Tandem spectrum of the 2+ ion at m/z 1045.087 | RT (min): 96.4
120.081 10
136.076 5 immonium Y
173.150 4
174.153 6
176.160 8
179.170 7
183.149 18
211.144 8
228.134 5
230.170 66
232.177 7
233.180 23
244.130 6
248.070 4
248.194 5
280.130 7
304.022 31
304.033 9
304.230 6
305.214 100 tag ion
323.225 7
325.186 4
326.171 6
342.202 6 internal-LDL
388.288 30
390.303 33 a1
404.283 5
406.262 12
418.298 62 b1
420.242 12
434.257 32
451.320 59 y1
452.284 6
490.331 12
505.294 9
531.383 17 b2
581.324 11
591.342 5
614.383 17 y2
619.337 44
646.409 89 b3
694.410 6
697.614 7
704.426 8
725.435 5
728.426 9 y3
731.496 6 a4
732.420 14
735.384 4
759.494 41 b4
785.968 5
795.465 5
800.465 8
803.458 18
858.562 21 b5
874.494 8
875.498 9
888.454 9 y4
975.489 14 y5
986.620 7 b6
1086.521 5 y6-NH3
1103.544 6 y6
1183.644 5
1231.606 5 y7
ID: [TMTpro]-LLDLVQQSC[Carbamidomethyl]NYK[TMTpro]
Confidence in the match: confident, 99%
Modifications: a TMTpro tag on the N-terminus, carbamidomethylation on C9 and a TMTpro tag on K12 | Elemental formula: C80[13C]14H155N19[15N]4O27S | Theoretical neutral mass: 2088.1535 Da | Bond coverage: 11 of 11 | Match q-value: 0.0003 | Order taken from the database: none

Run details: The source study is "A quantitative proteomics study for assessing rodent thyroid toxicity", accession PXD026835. Source species: Rattus norvegicus. Experimental condition: strain: Wistar (RjHan:WI), male; material: liver; fraction: 1. The proteins were cleaved with trypsin. Instrument and fragmentation method: Q Exactive HF, HCD.